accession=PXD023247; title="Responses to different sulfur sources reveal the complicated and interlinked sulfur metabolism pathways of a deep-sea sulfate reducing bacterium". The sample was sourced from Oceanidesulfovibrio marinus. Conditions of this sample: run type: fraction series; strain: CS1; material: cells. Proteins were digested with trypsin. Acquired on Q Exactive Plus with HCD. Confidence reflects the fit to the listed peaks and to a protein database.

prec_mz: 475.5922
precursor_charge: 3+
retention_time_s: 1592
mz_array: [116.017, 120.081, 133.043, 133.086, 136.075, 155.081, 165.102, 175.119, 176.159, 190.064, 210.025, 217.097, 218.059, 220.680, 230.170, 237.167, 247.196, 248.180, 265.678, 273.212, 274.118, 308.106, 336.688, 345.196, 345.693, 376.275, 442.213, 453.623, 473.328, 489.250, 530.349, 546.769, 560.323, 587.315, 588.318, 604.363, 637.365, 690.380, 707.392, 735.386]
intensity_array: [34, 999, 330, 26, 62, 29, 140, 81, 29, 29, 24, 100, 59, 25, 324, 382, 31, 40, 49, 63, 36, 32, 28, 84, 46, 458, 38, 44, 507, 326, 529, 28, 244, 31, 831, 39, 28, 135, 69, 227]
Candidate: [TMT6plex]-DSGVFC[Carbamidomethyl]GPK[TMT6plex]
Reliability: 99%
Modified residues: a TMT 6/10/11-plex tag on the N-terminus, carbamidomethylation on C6 and a TMT 6/10/11-plex tag on K9
Precursor error: +0.9 ppm
Matched intensity: 86%
Cleavages seen: 7 of 8
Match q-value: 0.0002
Matched peaks: F immonium at 120.081; C(cam) immonium at 133.043; GP internal at 155.081; C[Carbamidomethyl]G-CO internal at 190.064; C[Carbamidomethyl]G internal at 218.059; tag ion at 230.170; y2++ at 237.167; y3++ at 265.678; FC[Carbamidomethyl] internal at 308.106; b1 at 345.196; y4++ at 345.693; y1 at 376.275; y2 at 473.328; b3 at 489.250; y3 at 530.349; a4 at 560.323; b4 at 588.318; y4 at 690.380; a5 at 707.392; b5 at 735.386